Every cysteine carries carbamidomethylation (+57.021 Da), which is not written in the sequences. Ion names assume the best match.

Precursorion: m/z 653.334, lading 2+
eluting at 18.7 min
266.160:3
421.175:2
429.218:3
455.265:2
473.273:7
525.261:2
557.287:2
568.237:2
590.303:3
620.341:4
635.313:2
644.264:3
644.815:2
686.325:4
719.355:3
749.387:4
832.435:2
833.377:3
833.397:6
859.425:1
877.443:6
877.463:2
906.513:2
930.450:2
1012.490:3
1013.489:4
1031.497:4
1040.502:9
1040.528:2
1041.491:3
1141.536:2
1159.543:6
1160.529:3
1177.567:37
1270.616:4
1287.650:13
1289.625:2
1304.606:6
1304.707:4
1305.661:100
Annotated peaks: 473.27 [y4] | 620.34 [y5 +F] | 749.39 [y6 +E] | 877.44 [y7 +Q] | 1040.50 [y8 +Y] | 1177.57 [y9 +H] | 266.16 [b2 +KH] | 557.29 [b4 +YQ] | 686.33 [b5 +E] | 833.40 [b6 +F] | 930.45 [b7 +P] | 1031.50 [b8 +T] | 1159.54 [b9 +Q] | 455.27 [y4-H2O] | 859.43 [y7-H2O] | 1160.53 [y9-NH3] | 1013.49 [b8-H2O] | 1141.54 [b9-H2O] | 644.82 [precursor-NH3 2+] | 1305.66 [precursor] | 421.18 [int(YQE)] | 568.24 [int(YQEF)]
Peptide: KHYQEFPTQK 99%
Matched intensity: 77%; Cleavages seen: 9 of 9; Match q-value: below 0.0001; Protein match: Uncharacterized protein (D1632_17050, A0A3M7L5L1)

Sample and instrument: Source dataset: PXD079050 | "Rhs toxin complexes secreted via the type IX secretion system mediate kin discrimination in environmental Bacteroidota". Sample source (organism): Chryseobacterium nematophagum. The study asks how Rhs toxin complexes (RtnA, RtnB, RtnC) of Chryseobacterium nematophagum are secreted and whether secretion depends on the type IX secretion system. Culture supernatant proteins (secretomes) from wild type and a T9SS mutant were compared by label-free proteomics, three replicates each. Sample details: material: culture supernatant (secreted proteins); genotype: wild type; time: overnight culture; extract: TCA precipitation. Protease: trypsin. Instrument of acquisition: timsTOF HT.